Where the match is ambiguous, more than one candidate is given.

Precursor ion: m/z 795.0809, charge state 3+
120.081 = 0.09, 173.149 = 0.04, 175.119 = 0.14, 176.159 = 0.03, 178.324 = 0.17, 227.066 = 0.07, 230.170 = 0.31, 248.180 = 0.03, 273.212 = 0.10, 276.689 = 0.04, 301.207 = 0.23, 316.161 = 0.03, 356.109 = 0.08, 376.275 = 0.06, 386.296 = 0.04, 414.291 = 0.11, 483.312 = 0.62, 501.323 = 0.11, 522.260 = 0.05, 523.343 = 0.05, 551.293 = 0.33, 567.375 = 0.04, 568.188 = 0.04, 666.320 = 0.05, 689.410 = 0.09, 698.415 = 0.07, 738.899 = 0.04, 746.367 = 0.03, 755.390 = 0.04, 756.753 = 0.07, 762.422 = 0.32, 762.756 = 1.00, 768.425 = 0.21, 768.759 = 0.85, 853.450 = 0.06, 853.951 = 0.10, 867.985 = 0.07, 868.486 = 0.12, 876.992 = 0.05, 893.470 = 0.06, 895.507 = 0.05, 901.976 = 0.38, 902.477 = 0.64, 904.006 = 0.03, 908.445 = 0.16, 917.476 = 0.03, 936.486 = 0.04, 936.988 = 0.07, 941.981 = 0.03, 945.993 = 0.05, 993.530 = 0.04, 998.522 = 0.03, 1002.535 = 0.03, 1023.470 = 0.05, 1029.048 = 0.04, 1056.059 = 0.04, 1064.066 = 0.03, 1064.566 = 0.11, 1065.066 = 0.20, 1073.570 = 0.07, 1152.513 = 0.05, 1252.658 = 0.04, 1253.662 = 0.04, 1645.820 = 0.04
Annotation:
120.081 → Imm-F
175.119 → y(1)
230.170 → whole tag
273.212 → a(1)
301.207 → b(1)
316.161 → y(3)-NH3
386.296 → a(2)
414.291 → b(2)
483.312 → b(3)-H3PO4
551.293 → y(5)
567.375 → b(7)-H3PO4^2
666.320 → y(6)
689.410 → b(9)-H3PO4^2
755.390 → y(11)^2
762.422 → parent-H3PO4^3
853.450 → y(13)^2
853.951 → y(13)^2+i
867.985 → b(12)-H3PO4^2
868.486 → b(12)-H3PO4^2+i
893.470 → y(14)-NH3^2
895.507 → int PPVK[+229.1629]ED
901.976 → y(14)^2
902.477 → y(14)^2+i
908.445 → y(8)
936.486 → y(15)-H3PO4^2
936.988 → y(15)-H3PO4^2+i
1023.470 → y(9)
1152.513 → y(10)
Top candidate: [+229.1629]-AIS[+79.9663]PPVK[+229.1629]EDIEDAFSAR - 99%
PTMs: a TMT 6/10/11-plex tag on the N-terminus, phosphorylation on S3 and a TMT 6/10/11-plex tag on K7
Formula: C97[13C]8H170N23[15N]2O35P
Calculated monoisotopic mass: 2382.2238 Da
Precursor error: -1.2 ppm
Share of listed intensity explained: 53%
Cleavages seen: 11 of 16
Protein match: Centrosome-associated protein 350 (Cep350, E9Q309)
Species: Mus musculus
Measured neutral mass: 2382.221 Da
Residues the ladder does not order: P5-V6, I10-E11, A13-A16

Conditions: Species: Mus musculus. The sample: strain: C57BL/6J; material: quadriceps muscle; extract: TiO2 phosphopeptide enrichment (acetyl-lysine flow-through); sex: female; mixed groups: young, aged, aged + Corylin, pooled reference. The protease used was trypsin. MS used: Orbitrap Fusion Lumos.